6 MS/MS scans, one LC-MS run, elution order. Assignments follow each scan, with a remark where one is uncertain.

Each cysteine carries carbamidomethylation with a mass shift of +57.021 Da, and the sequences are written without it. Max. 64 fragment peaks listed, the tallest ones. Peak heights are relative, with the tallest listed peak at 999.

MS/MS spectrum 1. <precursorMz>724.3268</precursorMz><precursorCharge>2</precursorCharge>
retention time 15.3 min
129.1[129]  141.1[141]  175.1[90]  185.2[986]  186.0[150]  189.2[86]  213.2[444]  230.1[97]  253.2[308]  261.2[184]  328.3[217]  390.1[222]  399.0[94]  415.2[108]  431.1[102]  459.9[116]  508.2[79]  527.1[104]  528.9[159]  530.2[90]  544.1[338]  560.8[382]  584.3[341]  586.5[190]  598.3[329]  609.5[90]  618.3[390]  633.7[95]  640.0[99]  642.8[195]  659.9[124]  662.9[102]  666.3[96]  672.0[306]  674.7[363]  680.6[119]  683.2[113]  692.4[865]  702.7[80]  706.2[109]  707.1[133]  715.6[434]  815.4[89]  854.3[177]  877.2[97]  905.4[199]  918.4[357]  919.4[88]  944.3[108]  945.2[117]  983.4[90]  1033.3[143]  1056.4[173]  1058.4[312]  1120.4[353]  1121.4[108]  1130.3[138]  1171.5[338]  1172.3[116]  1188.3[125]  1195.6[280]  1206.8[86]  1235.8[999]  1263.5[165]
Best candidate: VLDSDGSDRLHM[Oxidation]S (high, 99%)
Modifications: oxidation on M12
Calculated monoisotopic mass: 1446.6409 Da
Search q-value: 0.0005
Fragment annotation:
* 1235.8 = y11
* 185.2 = a2
* 213.2 = b2
* 715.6 = prec-H2O++
* 618.3 = y11++
* 560.8 = y10++
* 674.7 = y12++
* 918.4 = y8
* 1120.4 = y10
* 598.3 = b11++
* 1058.4 = b10
* 253.2 = y2
* 672.0 = b12++
* 1195.6 = b11
* 390.1 = y3
* 328.3 = b3
* 1033.3 = y9
* 459.9 = y8++
* 415.2 = b4
* 1121.4 = y10 iso1
* 530.2 = b5
* 919.4 = y8 iso1
* 508.2 = y9-H2O++

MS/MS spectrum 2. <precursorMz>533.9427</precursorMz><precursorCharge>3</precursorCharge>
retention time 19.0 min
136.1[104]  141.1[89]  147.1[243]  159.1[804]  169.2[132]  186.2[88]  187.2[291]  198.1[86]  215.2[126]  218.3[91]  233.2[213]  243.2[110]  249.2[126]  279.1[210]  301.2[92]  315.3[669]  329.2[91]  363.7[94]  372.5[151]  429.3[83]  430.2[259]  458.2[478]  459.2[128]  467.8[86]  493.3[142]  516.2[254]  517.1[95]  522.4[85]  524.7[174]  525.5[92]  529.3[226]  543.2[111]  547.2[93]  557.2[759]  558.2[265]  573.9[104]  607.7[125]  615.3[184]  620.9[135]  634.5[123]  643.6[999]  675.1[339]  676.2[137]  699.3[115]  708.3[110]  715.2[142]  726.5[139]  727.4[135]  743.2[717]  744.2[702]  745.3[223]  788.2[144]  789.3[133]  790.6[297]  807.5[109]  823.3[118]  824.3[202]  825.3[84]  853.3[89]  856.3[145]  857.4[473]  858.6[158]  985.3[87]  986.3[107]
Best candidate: LTGDVEELEIQEKP (high, 99%)
Modifications: none
Calculated monoisotopic mass: 1598.8039 Da
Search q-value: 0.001
Fragment annotation:
* 743.2 = y6
* 857.4 = b8
* 187.2 = y3++ or a2
* 615.3 = b6
* 858.6 = b8 iso1
* 372.5 = b7++ or y6++
* 856.3 = y7
* 493.3 = y8++
* 215.2 = b2
* 986.3 = b9
* 985.3 = y8

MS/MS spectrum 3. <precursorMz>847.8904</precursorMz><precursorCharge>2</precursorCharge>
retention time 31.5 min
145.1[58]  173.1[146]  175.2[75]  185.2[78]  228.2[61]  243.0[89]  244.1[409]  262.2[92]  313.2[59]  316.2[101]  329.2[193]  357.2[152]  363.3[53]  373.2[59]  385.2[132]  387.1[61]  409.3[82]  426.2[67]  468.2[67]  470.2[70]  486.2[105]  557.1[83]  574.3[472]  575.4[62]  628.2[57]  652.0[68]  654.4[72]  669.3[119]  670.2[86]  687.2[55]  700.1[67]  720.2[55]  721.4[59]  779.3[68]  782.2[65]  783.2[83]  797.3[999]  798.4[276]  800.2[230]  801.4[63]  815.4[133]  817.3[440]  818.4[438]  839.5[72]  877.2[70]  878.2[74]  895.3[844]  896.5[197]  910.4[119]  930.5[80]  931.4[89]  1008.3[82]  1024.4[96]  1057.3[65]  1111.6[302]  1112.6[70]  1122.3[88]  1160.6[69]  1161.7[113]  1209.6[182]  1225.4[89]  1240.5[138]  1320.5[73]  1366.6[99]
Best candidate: TAALESNLPGS[Phospho]PNTSR (high, 98%)
Modifications: phosphorylation on S11
Calculated monoisotopic mass: 1693.7672 Da
Fragment annotation:
* 797.3 = y8-H3PO4 or y15++
* 895.3 = y8
* 574.3 = y5
* 244.1 = b3
* 1111.6 = y11-H3PO4
* 329.2 = a4
* 1209.6 = y11
* 357.2 = b4
* 173.1 = b2
* 1240.5 = y12-H3PO4
* 669.3 = b7-H2O
* 910.4 = y9-H3PO4
* 486.2 = b5
* 1024.4 = y10-H3PO4
* 262.2 = y2
* 1008.3 = y9
* 175.2 = y1
* 1320.5 = y12-H2O
* 1112.6 = y11-H3PO4 iso1
* 468.2 = b5-H2O
* 575.4 = y5 iso1
* 145.1 = a2
* 687.2 = b7
* 363.3 = y3

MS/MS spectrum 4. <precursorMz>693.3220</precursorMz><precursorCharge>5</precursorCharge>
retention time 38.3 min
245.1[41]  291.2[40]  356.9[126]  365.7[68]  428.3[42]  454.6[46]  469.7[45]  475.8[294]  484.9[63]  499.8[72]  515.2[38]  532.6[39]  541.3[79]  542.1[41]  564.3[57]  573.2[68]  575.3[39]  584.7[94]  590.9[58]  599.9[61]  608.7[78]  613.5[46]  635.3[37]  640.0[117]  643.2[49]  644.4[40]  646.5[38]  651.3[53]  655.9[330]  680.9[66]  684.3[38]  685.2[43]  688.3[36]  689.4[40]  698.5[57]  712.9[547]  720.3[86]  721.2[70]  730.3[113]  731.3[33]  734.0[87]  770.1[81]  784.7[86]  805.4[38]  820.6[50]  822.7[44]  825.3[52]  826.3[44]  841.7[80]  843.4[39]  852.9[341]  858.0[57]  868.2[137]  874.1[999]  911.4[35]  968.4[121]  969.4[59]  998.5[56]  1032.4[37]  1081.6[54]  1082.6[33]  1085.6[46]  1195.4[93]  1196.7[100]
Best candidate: LGDTQQSIPGN[Deamidated]EERFDSYPM[Oxidation]VLGAQHFHSGK (low, 45%); alternatively LGDTQQSIPGNEERFDSYPM[Oxidation]VLGAQHFHSGK selected as M+1 (very low, 20%); alternatively LGDTQQSIPGNEER[Deamidated]FDSYPM[Oxidation]VLGAQHFHSGK (very low, 10%); alternatively LGDTQQ[Deamidated]SIPGNEERFDSYPM[Oxidation]VLGAQHFHSGK (very low, 5%)
Fragment annotation (first sequence):
* 874.1 = y23+++
* 712.9 = y13++
* 868.2 = y23-H2O+++
* 356.9 = y6++
* 968.4 = y9
* 730.3 = b7
* 784.7 = y20+++
* 841.7 = y22+++
* 969.4 = y9 iso1
* 1081.6 = y10
* 643.2 = b6
* 428.3 = y4
* 291.2 = y3
* 843.4 = b8
* 575.3 = y5
* 515.2 = b5
* 911.4 = y8
* 731.3 = b7 iso1
* 1082.6 = y10 iso1

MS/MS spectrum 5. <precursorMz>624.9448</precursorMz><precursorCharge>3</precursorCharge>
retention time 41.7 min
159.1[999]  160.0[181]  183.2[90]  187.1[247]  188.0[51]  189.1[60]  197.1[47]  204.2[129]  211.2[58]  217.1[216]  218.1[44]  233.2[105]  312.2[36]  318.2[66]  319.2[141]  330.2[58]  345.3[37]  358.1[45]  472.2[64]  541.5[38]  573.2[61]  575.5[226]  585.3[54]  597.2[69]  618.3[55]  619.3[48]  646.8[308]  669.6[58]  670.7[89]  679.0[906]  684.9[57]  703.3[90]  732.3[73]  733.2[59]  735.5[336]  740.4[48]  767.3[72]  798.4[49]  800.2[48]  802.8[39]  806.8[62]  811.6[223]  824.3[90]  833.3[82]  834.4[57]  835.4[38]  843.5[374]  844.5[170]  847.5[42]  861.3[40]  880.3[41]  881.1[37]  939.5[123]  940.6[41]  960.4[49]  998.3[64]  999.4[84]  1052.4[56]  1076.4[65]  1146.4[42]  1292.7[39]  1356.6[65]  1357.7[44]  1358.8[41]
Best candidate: IFDEYENETFLCHR (fairly high, 90%)
Modifications: only the fixed ones
Calculated monoisotopic mass: 1871.8148 Da
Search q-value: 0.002
Fragment annotation:
* 233.2 = a2
* 833.3 = y6
* 732.3 = y5
* 1076.4 = y8
* 472.2 = y3
* 806.8 = y12++
* 684.9 = y10++
* 585.3 = y4
* 358.1 = b3-H2O
* 880.3 = y13++
* 312.2 = y2

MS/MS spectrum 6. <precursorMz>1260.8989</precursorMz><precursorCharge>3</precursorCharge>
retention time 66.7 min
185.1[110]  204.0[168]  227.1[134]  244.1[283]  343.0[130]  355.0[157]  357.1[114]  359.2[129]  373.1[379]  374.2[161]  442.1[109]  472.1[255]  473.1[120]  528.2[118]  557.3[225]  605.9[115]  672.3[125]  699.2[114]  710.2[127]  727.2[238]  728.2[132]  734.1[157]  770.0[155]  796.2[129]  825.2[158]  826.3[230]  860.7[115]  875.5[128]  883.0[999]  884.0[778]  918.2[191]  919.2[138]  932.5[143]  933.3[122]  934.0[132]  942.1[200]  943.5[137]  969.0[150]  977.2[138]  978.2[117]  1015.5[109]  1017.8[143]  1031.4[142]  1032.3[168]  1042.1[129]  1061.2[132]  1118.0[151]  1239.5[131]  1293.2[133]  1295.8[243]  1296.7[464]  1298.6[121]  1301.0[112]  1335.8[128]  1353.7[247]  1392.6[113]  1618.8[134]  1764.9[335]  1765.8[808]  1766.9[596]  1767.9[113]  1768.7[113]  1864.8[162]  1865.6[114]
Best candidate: DQEVY[Phospho]DFVDPNTEDVAVPEQGNAHIGSFVSFFK (medium, 65%); alternatively DQEVYDFVDPNT[Phospho]EDVAVPEQGNAHIGSFVSFFK (very low, 10%)
Too few site-determining ions to place the modification firmly.
Fragment annotation (first sequence):
* 883.0 = y16++
* 373.1 = b3
* 1764.9 = y16
* 244.1 = b2
* 472.1 = b4
* 1353.7 = y12
* 1295.8 = y24++
* 770.0 = y14++
* 1017.8 = y19++
* 932.5 = y17++
* 1031.4 = y9
* 977.2 = b7
* 227.1 = b2-NH3
* 528.2 = y4
* 1392.6 = y13-H2O

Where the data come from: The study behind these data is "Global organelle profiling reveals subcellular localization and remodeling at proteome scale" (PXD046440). The study's record names Homo sapiens and Human coronavirus OC43. The study maps the subcellular location of human proteins by immuno-capture of organelles and subcellular structures from HEK293 cells carrying CRISPR-introduced endogenous tags, followed by mass spectrometry. It also profiles how protein localization changes after infection with coronavirus OC43. A centrifugation-based nuclear/organelle/cytosol fractionation complements the immunoprecipitations. Experimental condition: strain: HEK293; material: cells. The protease used was trypsin. The spectra come from Orbitrap Fusion Lumos, and fragmentation was by HCD. MS2 resolution: low (0.5 m/z tolerance).